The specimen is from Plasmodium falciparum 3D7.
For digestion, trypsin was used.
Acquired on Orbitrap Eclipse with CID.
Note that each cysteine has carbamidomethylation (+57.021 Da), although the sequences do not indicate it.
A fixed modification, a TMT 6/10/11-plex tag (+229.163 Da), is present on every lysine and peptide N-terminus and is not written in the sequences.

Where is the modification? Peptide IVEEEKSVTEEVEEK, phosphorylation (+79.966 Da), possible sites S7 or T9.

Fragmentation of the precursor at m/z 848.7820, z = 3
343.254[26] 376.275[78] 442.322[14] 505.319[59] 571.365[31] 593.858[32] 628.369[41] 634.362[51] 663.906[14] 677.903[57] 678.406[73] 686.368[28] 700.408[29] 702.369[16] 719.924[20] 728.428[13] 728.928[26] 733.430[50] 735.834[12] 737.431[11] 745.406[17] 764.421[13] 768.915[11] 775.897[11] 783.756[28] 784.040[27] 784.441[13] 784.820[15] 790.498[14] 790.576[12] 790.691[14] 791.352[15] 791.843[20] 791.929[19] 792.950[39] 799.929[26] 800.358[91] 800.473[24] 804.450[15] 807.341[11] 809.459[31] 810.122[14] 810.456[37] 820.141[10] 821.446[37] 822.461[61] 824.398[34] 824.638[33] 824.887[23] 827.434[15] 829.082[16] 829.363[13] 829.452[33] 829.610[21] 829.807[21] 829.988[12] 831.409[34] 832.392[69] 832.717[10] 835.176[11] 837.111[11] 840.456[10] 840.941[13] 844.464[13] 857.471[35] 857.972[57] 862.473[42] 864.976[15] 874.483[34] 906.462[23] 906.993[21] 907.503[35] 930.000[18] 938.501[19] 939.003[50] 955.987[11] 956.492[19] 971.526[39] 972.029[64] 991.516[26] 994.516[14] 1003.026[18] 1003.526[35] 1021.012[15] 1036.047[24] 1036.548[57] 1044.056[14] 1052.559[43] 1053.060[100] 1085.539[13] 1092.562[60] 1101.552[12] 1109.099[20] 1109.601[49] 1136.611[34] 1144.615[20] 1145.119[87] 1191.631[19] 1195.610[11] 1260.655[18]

The position is S7, as in IVEEEKS[Phospho]VTEEVEEK. Supporting ion data: y7 at 1092.562 and y8 at 1191.631. Fit: S7, not T9.

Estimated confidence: confident
Peak identities: [(343.254, "b1"), (376.275, "y1"), (442.322, "b2"), (505.319, "y2"), (571.365, "b3"), (593.858, "b6++"), (628.369, "b7-H3PO4++"), (634.362, "y3"), (677.903, "b8-H3PO4++"), (678.406, "b8-H3PO4++ isotope"), (700.408, "b4"), (728.428, "b9-H3PO4++"), (733.430, "y4"), (792.950, "b10-H3PO4++"), (809.459, "y10-H3PO4++"), (829.452, "b5"), (844.464, "y5-H2O"), (857.471, "b11-H3PO4++"), (857.972, "b11-H3PO4++ isotope"), (862.473, "y5"), (906.462, "b11++"), (938.501, "y12-H3PO4++"), (955.987, "b12++"), (956.492, "b12++ isotope"), (971.526, "b13-H3PO4++"), (972.029, "b13-H3PO4++ isotope"), (991.516, "y6"), (1003.026, "y13-H3PO4++"), (1003.526, "y13-H3PO4++ isotope"), (1036.047, "b14-H3PO4++"), (1036.548, "b14-H3PO4++ isotope"), (1052.559, "y14-H3PO4++"), (1053.060, "y14-H3PO4++ isotope"), (1092.562, "y7"), (1101.552, "y14++"), (1191.631, "y8"), (1260.655, "y9-H3PO4")]